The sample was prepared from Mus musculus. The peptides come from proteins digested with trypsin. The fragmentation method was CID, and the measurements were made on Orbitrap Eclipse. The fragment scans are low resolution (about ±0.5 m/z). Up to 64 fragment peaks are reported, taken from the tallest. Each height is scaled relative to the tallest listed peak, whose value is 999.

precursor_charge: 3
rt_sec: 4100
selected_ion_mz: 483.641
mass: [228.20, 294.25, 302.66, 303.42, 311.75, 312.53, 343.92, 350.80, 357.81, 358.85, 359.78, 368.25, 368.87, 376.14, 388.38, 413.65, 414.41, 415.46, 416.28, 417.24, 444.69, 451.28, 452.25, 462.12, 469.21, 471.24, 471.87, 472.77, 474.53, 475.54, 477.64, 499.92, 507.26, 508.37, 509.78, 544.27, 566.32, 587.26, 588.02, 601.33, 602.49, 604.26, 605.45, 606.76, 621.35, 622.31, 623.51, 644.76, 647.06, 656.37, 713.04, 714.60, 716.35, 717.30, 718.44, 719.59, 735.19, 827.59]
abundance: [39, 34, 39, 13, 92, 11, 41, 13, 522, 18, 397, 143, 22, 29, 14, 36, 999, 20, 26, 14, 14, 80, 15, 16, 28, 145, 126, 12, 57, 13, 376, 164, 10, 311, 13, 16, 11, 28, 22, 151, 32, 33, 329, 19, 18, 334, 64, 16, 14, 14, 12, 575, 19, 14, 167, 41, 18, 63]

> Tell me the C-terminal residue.
K, lysine.

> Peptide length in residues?
Residue count: 9.

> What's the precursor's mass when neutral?
1447.901 Da; that is (m/z − 1.00728) times 3.

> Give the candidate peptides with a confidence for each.
(tmtpro)-APAGILNGK(tmtpro)
ID confidence: firm, 99%
Next best: none close

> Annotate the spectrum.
[(414.41, "b6++"), (714.60, "b5"), (357.81, "b5++"), (477.64, "precursor-H2O+++"), (622.31, "y3"), (508.37, "y2"), (718.44, "y4-NH3"), (499.92, "b8++"), (601.33, "b4"), (471.24, "b7++"), (368.25, "y4++"), (311.75, "y3++"), (451.28, "y1"), (827.59, "b6"), (719.59, "y4-NH3 isotope"), (602.49, "b4 isotope"), (376.14, "b1"), (452.25, "y1 isotope")]

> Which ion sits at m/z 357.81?
m/z 357.81 is due to b5++, that is, the first 5 residues (APAGI), charge 2+.

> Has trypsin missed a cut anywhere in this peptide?
There are none.